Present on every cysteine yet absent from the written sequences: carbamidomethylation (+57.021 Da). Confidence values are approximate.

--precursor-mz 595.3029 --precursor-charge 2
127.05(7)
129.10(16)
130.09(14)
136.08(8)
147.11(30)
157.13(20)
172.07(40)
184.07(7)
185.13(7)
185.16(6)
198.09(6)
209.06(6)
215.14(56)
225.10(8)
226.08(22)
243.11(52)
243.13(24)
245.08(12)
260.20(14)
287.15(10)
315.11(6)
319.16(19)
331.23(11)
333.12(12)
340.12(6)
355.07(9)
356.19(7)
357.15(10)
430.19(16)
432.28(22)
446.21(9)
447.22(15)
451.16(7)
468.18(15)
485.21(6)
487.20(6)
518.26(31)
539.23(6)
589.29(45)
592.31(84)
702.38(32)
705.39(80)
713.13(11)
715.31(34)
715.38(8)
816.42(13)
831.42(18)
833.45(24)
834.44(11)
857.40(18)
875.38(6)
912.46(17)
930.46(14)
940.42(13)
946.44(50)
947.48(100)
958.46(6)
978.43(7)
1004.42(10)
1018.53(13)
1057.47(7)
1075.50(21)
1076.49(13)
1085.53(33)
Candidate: NGANQICTAIK
Certainty: 99%
Modifications: only the fixed ones
Monoisotopic mass: 1188.5921 Da
Bonds covered: 9 of 10
Observed mass: 1188.591 Da
Fragment ions:
127.05(7) (unknown)
129.10(16) (y1-H2O+)
130.09(14) (y1-NH3+)
136.08(8) (unknown)
147.11(30) (y1+)
157.13(20) (internal AI-CO)
172.07(40) (b2+)
184.07(7) (unknown)
185.13(7) (internal AI)
185.16(6) (unknown)
198.09(6) (unknown)
209.06(6) (unknown)
215.14(56) (unknown)
225.10(8) (b3-H2O+)
226.08(22) (b3-NH3+)
243.11(52) (b3+)
243.13(24) (unknown)
245.08(12) (unknown)
260.20(14) (y2+)
287.15(10) (unknown)
315.11(6) (internal CTA-H2O)
319.16(19) (unknown)
331.23(11) (y3+)
333.12(12) (internal CTA)
340.12(6) (b4-NH3+)
355.07(9) (unknown)
356.19(7) (internal NQI)
357.15(10) (b4+)
430.19(16) (unknown)
432.28(22) (y4+)
446.21(9) (internal ICTA)
447.22(15) (unknown)
451.16(7) (unknown)
468.18(15) (b5-NH3+)
485.21(6) (b5+)
487.20(6) (unknown)
518.26(31) (unknown)
539.23(6) (unknown)
589.29(45) (unknown)
592.31(84) (y5+)
702.38(32) (unknown)
705.39(80) (y6+)
713.13(11) (unknown)
715.31(34) (unknown)
715.38(8) (unknown)
816.42(13) (y7-NH3+)
831.42(18) (unknown)
833.45(24) (y7+)
834.44(11) (unknown)
857.40(18) (unknown)
875.38(6) (unknown)
912.46(17) (unknown)
930.46(14) (y8-NH3+)
940.42(13) (unknown)
946.44(50) (unknown)
947.48(100) (unknown)
958.46(6) (unknown)
978.43(7) (unknown)
1004.42(10) (unknown)
1018.53(13) (y9+)
1057.47(7) (unknown)
1075.50(21) (unknown)
1076.49(13) (unknown)
1085.53(33) (unknown)

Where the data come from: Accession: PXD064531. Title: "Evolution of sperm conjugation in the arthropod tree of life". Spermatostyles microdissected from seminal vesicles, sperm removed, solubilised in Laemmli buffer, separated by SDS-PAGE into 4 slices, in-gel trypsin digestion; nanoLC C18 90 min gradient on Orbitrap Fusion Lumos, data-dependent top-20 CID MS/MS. Sample conditions: organism: Cuerna striata; material: spermatostyles (pooled from several males); extract: SDS-PAGE gel slice, in-gel tryptic digest; fraction: gel slice 3. Digestion was done with trypsin. Which instrument? Orbitrap Fusion Lumos.